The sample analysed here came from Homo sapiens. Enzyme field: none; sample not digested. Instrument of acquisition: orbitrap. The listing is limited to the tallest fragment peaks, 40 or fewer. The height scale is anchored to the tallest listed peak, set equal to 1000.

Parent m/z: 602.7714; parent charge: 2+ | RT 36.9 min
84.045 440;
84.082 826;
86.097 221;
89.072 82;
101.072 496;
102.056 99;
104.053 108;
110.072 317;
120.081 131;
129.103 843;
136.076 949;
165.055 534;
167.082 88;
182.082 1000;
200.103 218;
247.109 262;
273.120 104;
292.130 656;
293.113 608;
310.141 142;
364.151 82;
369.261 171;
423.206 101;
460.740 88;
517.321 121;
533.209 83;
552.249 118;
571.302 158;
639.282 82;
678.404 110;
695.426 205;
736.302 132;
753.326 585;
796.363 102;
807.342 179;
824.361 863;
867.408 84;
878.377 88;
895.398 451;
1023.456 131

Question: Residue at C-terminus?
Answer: Tyrosine (Y)

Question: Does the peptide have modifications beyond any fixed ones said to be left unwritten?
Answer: None.

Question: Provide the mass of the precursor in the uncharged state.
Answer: 1203.528 Da, calculated as (m/z − 1.00728) × 2.

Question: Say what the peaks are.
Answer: 182.082 (y1 +Y) | 310.141 (y2 +Q) | 423.206 (b3 +KYM) | 552.249 (b4 +E) | 639.282 (b5 +S) | 753.326 (b6 +N) | 824.361 (b7 +A) | 895.398 (b8 +A) | 1023.456 (b9 +Q) | 292.130 (y2-H2O) | 293.113 (y2-NH3) | 364.151 (y3-NH3) | 736.302 (b6-NH3) | 807.342 (b7-NH3) | 878.377 (b8-NH3) | 796.363 (a7) | 867.408 (a8) | 200.103 (int(AQ)) | 273.120 (int(SNA)) | 84.045 (immonium E-H2O) | 84.082 (immonium K-NH3) | 101.072 (immonium Q) | 102.056 (immonium E) | 104.053 (immonium M) | 136.076 (immonium Y)

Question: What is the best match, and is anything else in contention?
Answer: {"KYMESNAAQY": "almost certain, 99%"}

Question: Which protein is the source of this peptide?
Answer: EF-hand domain-containing protein 1 (EFHC1, Q5JVL4), residues 514 to 523.